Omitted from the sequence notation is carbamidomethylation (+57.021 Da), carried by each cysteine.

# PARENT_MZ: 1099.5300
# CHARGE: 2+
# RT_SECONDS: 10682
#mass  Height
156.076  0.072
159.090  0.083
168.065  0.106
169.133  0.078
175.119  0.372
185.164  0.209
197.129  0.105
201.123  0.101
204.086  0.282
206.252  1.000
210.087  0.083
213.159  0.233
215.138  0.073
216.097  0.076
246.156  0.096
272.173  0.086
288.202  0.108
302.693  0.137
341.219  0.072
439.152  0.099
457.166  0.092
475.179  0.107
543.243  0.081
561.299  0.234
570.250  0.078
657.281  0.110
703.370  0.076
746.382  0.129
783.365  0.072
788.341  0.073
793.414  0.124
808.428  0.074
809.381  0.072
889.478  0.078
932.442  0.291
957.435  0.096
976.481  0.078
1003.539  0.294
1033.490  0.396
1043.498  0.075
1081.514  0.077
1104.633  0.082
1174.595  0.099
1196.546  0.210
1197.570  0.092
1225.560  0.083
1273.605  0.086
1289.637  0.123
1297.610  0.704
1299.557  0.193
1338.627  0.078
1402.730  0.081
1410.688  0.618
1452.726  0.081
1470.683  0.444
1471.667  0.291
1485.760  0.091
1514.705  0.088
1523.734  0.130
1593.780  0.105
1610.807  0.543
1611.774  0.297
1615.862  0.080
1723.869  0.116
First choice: GSSDGAISLLTYTGEGQWEVK
ID confidence: very likely
Modified residues: none
Formula: C96H148N24O35
Monoisotopic mass: 2197.0539 Da
Bonds covered: 9 of 20
Protein match: Protein SEC13 homolog (SEC13, P55735)
Location: 123-143
Taxon: Homo sapiens
Precursor neutral mass: 2197.045 Da
Stretches of unproven order: G1-A6, S8-L9, G14-E15, G16-Q17, W18-K21
Fragment assignments:
1297.610 → y11
1410.688 → y12
1610.807 → y14
1033.490 → y9
932.442 → y8
561.299 → y4
1196.546 → y10
746.382 → y6
1723.869 → y15
657.281 → b8-H2O
475.179 → b6
1593.780 → y14-NH3
457.166 → b6-H2O
159.090 → imm(W)
570.250 → b7-H2O

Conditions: Species: Homo sapiens. The sample: strain: OVISE; material: cultured cells; genotype: ARID1A mutant with tet-inducible wild-type ARID1A; treatment: doxycycline (ARID1A induction); dose: 1 µg/ml; time: 96 h; medium: RPMI 1640 with 10% fetal calf serum. The fragmentation method was HCD.